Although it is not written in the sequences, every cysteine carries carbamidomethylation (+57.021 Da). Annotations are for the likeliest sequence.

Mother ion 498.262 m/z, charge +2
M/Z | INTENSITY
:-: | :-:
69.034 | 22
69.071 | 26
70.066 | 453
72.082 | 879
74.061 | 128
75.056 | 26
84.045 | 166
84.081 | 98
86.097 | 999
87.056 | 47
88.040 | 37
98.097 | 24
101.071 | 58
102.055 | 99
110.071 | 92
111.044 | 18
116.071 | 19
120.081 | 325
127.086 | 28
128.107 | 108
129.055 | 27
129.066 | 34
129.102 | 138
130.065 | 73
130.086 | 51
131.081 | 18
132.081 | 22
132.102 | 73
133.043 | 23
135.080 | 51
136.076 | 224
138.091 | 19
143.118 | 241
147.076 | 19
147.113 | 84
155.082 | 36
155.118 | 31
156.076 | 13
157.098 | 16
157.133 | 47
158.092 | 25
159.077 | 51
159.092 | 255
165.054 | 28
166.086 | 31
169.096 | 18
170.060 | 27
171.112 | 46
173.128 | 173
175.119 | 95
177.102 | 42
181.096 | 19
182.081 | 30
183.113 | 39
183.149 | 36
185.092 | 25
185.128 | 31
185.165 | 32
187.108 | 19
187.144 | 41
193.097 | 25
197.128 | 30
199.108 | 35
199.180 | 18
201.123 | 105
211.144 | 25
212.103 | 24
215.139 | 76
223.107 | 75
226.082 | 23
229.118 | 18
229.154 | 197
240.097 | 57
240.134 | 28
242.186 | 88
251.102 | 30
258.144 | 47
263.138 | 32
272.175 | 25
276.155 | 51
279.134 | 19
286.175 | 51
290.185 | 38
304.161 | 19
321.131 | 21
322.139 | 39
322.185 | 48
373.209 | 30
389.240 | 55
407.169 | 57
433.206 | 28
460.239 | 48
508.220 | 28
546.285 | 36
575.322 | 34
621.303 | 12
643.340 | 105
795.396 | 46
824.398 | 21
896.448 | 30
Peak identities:
y1 +K: 147.113
y2 +E: 276.155
y3 +I: 389.240
y4 +W: 575.322
y6 +GY: 795.396
y7 +T: 896.448
b2 +VT: 201.123
b3 +G: 258.144
y1-H2O: 129.102
y1-NH3: 130.086
b2-H2O: 183.113
b3-H2O: 240.134
a2: 173.128
internal TG-CO: 131.081
internal TG: 159.077
internal TGY: 322.139
internal GYW: 407.169
internal TGYW: 508.220
immonium V: 72.082
immonium T: 74.061
immonium E-H2O: 84.045
immonium K-NH3: 84.081
immonium L/I: 86.097
immonium E: 102.055
immonium Y: 136.076
immonium W: 159.092
Ranking:
1. VTGYWIEK, 0.99
Molecular formula: C48H70N10O13; Matched intensity: 51%; Backbone bonds with an ion: 7 of 7; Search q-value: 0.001; Precursor neutral mass: 994.509 Da; Stretches of unproven order: none

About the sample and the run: Sampled organism(s): Danio rerio. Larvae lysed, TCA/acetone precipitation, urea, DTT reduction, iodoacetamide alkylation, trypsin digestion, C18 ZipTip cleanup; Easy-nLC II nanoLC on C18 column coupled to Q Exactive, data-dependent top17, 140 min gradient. Sample conditions: material: whole larvae; time: 6 days post fertilization. Proteins were cut into peptides with trypsin. Tandem mass spectra were obtained on Q Exactive.